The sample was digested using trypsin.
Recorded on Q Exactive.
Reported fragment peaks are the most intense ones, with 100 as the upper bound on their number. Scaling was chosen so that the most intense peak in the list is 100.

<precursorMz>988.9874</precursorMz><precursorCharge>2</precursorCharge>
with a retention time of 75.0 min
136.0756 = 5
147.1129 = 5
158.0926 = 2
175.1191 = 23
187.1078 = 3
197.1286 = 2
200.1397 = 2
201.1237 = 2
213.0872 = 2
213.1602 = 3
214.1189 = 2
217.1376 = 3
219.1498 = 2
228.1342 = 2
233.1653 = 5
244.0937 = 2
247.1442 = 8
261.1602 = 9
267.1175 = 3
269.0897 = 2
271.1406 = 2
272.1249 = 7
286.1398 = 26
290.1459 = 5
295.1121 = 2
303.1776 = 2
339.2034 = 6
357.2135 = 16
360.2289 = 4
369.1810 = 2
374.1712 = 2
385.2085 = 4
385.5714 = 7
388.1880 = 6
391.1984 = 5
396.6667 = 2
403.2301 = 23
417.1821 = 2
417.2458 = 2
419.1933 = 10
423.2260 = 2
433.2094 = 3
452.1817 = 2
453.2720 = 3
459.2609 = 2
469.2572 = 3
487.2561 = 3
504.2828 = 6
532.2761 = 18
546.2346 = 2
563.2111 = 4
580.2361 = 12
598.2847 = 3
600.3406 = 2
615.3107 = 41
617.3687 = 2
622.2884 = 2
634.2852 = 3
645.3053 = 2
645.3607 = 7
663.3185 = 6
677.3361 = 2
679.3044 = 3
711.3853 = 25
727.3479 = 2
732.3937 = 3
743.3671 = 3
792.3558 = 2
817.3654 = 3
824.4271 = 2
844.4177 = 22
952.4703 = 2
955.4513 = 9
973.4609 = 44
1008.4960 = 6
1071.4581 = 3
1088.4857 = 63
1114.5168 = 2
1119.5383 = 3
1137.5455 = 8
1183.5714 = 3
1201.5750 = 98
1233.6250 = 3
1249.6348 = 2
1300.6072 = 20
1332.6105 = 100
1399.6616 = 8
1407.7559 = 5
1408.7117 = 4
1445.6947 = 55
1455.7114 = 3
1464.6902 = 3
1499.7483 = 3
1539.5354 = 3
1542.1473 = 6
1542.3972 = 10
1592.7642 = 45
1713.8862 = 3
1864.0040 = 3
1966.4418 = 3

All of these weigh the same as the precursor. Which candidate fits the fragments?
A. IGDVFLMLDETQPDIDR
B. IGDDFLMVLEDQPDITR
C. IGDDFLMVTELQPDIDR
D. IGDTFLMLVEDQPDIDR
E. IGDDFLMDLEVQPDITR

The peptide is IGDVFLMLDETQPDIDR (A). Count of matched b and y ions: 16 for A, 6 for B, 7 for C, 6 for D and 4 for E.

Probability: 0.99
Peak identities: 175.1191: y1 +R, 290.1459: y2 +D, 403.2301: y3 +I, 615.3107: y5 +PD, 743.3671: y6 +Q, 844.4177: y7 +T, 973.4609: y8 +E, 1088.4857: y9 +D, 1201.5750: y10 +L, 1332.6105: y11 +M, 1445.6947: y12 +L, 1592.7642: y13 +F, 286.1398: b3 +IGD, 385.2085: b4 +V, 532.2761: b5 +F, 645.3607: b6 +L, 158.0926: y1-NH3, 598.2847: y5-NH3, 955.4513: y8-H2O, 1071.4581: y9-NH3, 357.2135: a4, 504.2828: a5, 617.3687: a6, 213.0872: internal PD, 219.1498: internal VF-CO, 233.1653: internal FL-CO, 247.1442: internal VF, 261.1602: internal FL, 272.1249: internal GDV, 360.2289: internal VFL, 419.1933: internal GDVF